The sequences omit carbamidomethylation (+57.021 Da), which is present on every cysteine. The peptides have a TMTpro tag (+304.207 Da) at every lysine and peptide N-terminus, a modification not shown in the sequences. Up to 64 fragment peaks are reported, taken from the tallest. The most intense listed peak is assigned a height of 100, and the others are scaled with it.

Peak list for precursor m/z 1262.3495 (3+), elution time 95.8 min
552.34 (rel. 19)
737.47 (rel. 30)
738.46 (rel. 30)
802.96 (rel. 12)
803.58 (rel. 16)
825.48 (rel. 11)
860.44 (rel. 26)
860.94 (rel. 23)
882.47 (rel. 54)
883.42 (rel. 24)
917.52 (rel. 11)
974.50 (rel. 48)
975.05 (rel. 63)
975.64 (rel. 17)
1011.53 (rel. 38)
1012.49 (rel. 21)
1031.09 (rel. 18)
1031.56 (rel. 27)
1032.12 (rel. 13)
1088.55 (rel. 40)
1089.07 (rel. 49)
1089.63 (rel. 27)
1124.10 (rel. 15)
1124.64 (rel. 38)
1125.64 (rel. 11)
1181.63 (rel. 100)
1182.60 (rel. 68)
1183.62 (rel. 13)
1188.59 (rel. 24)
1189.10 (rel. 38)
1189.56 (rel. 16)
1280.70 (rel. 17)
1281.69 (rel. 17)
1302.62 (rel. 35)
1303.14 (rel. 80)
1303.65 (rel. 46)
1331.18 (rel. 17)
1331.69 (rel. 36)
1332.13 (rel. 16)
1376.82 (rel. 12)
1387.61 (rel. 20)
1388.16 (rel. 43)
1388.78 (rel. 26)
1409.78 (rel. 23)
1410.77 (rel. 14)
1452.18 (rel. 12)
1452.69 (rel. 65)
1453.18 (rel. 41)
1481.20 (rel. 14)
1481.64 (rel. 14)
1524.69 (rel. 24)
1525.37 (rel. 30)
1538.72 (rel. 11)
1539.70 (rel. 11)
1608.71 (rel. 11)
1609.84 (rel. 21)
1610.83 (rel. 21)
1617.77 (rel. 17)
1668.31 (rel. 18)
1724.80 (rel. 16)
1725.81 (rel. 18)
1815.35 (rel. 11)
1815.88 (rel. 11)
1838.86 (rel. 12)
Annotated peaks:
| m/z | ion |
|---|---|
| 552.34 | y2 +TK |
| 738.46 | y3 +W |
| 825.48 | y4 +S |
| 882.47 | y5 +G |
| 1011.53 | y6 +E |
| 1124.64 | y7 +L |
| 1181.63 | y8 +G |
| 1280.70 | y9 +V |
| 1409.78 | y10 +E |
| 1538.72 | y11 +E |
| 1609.84 | y12 +A |
| 1724.80 | y13 +D |
| 737.47 | b1 +K |
| 1376.82 | b7 |
| 802.96 | b9++ +LD |
| 860.44 | b10++ +D |
| 917.52 | b11++ +L |
| 974.50 | b12++ +D |
| 1031.56 | b13++ +I |
| 1089.07 | b14++ +D |
| 1124.10 | b15++ +A |
| 1189.10 | b16++ +E |
| 1303.14 | b18++ +EV |
| 1331.69 | b19++ +G |
| 1388.16 | b20++ +L |
| 1452.69 | b21++ +E |
| 1481.20 | b22++ +G |
| 1617.77 | b24++ +SW |
| 1668.31 | b25++ +T |
| 1524.69 | y25++ or b23++ |
| 883.42 | y5 isotope |
| 1012.49 | y6 isotope |
| 1125.64 | y7 isotope |
| 1182.60 | y8 isotope |
| 1281.69 | y9 isotope |
| 1410.77 | y10 isotope |
| 1539.70 | y11 isotope |
| 1610.83 | y12 isotope |
| 1725.81 | y13 isotope |
Match: KPVQSLDLDDLDIDAEEVGLEGSWTK (0.99)
PTMs: only the fixed ones
Formula: C149[13C]21H273N33[15N]6O56
Intensity explained: 67%
Cleavages seen: 19 of 25
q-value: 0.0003
Stretches of unproven order: P2-D7, L8-D9

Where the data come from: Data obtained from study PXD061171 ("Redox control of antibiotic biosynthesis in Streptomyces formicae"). organism=Streptomyces formicae. Experimental condition: material: whole-cell biomass; medium: SFM agar; time: 5 days growth. The proteins had been digested by trypsin. The instrument in this experiment was Orbitrap Eclipse; ions were fragmented by CID. Fragments were measured at unit resolution, so match them within 0.5 m/z.